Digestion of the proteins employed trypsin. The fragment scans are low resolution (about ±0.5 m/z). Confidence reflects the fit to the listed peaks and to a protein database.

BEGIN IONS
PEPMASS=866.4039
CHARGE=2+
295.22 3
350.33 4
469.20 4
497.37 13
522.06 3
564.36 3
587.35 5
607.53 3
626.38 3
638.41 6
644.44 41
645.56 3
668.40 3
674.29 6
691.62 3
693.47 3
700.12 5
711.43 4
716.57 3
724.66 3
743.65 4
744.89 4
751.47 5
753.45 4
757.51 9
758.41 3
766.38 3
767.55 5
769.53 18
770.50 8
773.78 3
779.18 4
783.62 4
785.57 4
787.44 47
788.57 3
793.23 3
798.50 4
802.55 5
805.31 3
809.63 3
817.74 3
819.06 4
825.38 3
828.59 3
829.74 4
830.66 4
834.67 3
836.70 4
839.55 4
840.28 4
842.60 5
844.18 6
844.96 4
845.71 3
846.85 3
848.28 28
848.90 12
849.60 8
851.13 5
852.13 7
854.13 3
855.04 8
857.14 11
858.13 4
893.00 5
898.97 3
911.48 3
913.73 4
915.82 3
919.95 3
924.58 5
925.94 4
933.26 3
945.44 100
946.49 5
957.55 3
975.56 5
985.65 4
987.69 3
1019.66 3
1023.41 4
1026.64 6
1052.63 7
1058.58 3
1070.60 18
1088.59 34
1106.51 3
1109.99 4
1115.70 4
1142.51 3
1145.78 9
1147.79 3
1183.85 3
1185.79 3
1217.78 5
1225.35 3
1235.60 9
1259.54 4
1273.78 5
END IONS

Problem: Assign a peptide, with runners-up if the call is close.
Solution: ISEEQSISTIFSDFE
How sure: 0.99

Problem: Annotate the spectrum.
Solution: y_2+ 295.22 | y_4+ 497.37 | b_5+ 587.35 | y_5+ 644.44 | y_5+ 13C 645.56 | b_6+ 674.29 | y_6+ 757.51 | y_6+ 13C 758.41 | b_7-H2O+ 769.53 | b_7+ 787.44 | b_7+ 13C 788.57 | y_8+ 945.44 | y_8+ 13C 946.49 | b_9-H2O+ 957.55 | b_9+ 975.56 | y_9+ 1058.58 | b_10-H2O+ 1070.60 | b_10+ 1088.59 | y_10+ 1145.78 | b_11+ 1235.60

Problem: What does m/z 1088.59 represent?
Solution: Peak m/z 1088.59 -> b_10+: the first 10 residues (ISEEQSISTI), charge 1+.

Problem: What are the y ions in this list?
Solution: y2, y4, y5, y6, y8, y9 and y10.